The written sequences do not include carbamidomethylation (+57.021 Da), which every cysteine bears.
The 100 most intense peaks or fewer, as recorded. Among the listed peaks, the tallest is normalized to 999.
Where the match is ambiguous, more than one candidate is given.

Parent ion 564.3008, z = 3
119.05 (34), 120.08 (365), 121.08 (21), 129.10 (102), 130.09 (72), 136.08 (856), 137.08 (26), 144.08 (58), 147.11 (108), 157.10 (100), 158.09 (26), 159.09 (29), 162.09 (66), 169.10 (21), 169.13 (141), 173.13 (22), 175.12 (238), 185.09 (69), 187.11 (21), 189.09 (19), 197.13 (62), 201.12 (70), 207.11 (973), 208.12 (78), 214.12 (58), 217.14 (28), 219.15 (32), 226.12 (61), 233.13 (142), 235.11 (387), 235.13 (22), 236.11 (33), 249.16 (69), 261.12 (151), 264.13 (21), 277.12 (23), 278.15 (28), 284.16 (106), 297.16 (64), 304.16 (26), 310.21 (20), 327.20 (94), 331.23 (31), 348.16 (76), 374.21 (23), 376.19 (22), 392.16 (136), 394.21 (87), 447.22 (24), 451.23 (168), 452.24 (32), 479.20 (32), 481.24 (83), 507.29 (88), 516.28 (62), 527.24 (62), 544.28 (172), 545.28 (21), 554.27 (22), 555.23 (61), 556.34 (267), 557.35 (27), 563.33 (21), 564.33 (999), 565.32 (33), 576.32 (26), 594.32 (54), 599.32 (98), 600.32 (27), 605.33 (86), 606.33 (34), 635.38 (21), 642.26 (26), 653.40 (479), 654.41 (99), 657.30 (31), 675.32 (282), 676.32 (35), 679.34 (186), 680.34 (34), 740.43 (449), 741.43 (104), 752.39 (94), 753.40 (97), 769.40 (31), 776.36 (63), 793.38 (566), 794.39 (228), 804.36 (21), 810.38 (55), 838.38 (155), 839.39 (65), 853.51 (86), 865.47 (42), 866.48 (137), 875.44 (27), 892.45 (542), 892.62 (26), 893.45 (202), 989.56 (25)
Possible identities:
1) PVSPYMYISPPQAIK: 98%
Formula: C80H123N17O21S
Theoretical neutral mass: 1689.8800 Da
Bonds covered: 10 of 14
From protein: Integrin beta-3 (Itgb3, O54890)
Location: 185-199
Fragment matches: 136.08 [Y immonium], 653.40 [y6], 740.43 [y7], 675.32 [b6], 556.34 [y5], 544.28 [b5], 838.38 [b7], 169.13 [a2], 392.16 [internal-PYM], 147.11 [y1], 284.16 [b3], 741.43 [y7 isotope], 129.10 [y1-H2O], 654.41 [y6 isotope], 327.20 [y6++], 507.29 [internal-PPQAI], 394.21 [internal-PPQA], 853.51 [y8], 348.16 [internal-SPY], 130.09 [y1-NH3], 297.16 [internal-PQA], 197.13 [b2], 516.28 [a5], 555.23 [internal-PYMY], 810.38 [a7], 676.32 [b6 isotope], 479.20 [internal-SPYM], 657.30 [b6-H2O], 331.23 [y3], 557.35 [y5 isotope], 137.08 [Y immonium isotope], 545.28 [b5 isotope]

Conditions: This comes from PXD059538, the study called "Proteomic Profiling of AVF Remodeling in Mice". Material from Mus musculus was analysed. The study examines early vascular remodeling after arteriovenous fistula (AVF) creation in mice. Inferior vena cava tissue was collected at postoperative day 7 from AVF and sham-operated male mice and profiled by proteomics to find differentially expressed proteins and pathways. Experimental condition: material: inferior vena cava tissue; time: postoperative day 7. Proteins were digested with trypsin. Instrument of acquisition: Q Exactive HF.